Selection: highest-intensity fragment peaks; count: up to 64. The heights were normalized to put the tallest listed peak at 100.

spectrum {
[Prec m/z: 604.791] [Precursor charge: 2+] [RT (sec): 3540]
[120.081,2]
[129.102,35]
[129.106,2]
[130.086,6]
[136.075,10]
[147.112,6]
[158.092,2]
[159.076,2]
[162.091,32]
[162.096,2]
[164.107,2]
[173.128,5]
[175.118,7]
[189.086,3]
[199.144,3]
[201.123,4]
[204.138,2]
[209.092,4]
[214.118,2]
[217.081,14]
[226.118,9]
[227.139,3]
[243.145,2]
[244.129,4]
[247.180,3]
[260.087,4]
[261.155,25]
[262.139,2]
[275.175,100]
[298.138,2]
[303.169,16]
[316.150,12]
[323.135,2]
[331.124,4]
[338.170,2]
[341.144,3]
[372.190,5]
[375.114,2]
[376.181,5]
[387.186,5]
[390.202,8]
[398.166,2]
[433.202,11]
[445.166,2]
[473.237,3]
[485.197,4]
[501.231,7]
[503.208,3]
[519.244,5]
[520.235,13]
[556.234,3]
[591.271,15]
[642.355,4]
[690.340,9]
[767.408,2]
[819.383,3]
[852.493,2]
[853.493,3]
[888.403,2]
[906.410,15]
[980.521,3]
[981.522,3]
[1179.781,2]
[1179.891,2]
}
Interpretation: [Delta:H(2)C(2)]-YLSEVASGDNK
Reliability: probable, 85%
Also possible: other (outside chance, 15%)
Backbone bonds with an ion: 9 of 10
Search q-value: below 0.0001
Source protein: 14-3-3 protein beta/alpha (YWHAB, P31946)
Residues: 130-140
Neutral mass: 1207.567 Da
Interpreted peaks:
y1	147.112
y2	261.155
y3	376.181
y4	433.202
y5	520.235
y6	591.271
y7	690.340
y8	819.383
y9	906.410
b2	303.169
b3	390.202
b4	519.244
y1-H2O	129.102
y1-NH3	130.086
y2-H2O	243.145
y2-NH3	244.129
y5-NH3	503.208
y9-H2O	888.403
b3-H2O	372.190
b4-H2O	501.231
a1	162.091
a2	275.175
AS internal	159.076
LS-CO internal	173.128
SE-CO internal	189.086
LS internal	201.123
SE internal	217.081
SGD internal	260.087
SEV-H2O internal	298.138
SEV internal	316.150
ASGD internal	331.124
SEVA internal	387.186
immonium Y	136.075

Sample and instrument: The biological source of the sample is Homo sapiens. Sample conditions: strain: OCI-AML5; material: cells. The protease here was trypsin. Acquisition: HCD on Q Exactive HF.